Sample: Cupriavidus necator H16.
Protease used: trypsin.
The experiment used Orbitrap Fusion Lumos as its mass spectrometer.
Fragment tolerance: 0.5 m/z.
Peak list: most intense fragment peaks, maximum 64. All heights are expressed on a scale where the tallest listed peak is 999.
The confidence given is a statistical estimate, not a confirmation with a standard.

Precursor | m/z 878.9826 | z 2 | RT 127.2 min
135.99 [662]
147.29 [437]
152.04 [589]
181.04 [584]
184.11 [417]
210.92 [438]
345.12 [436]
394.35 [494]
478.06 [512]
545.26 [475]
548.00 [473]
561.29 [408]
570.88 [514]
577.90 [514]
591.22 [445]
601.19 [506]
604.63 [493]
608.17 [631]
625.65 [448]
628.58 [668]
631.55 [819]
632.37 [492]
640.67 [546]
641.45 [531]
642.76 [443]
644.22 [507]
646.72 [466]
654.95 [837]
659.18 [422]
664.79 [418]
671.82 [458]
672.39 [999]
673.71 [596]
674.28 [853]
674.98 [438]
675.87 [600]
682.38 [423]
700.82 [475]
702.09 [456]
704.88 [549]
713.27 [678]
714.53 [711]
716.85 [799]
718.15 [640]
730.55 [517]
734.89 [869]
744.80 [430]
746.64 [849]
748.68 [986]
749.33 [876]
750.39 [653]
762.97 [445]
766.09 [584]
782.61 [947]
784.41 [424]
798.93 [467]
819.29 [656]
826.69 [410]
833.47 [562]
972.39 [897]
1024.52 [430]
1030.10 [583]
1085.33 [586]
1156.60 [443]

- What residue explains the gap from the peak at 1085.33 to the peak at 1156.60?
  The spacing comes out at 71.27. That corresponds to alanine (A), residue mass 71.04.

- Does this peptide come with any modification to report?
  No.

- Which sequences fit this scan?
  FLPDKAIDLIDQAAAR (98%)

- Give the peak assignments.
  [(601.19, "b5"), (672.39, "b6"), (972.39, "y9"), (1085.33, "y10"), (1156.60, "y11")]

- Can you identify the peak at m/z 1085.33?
  Assignment for m/z 1085.33: y10, i.e. the last 10 residues (IDLIDQAAAR), charge 1+.

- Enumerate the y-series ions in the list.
  y9, y10 and y11.

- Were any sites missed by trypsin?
  The number of missed sites is 1: after K5.

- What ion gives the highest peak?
  Identity of m/z 672.39: b6 - the first 6 residues (FLPDKA), charge 1+.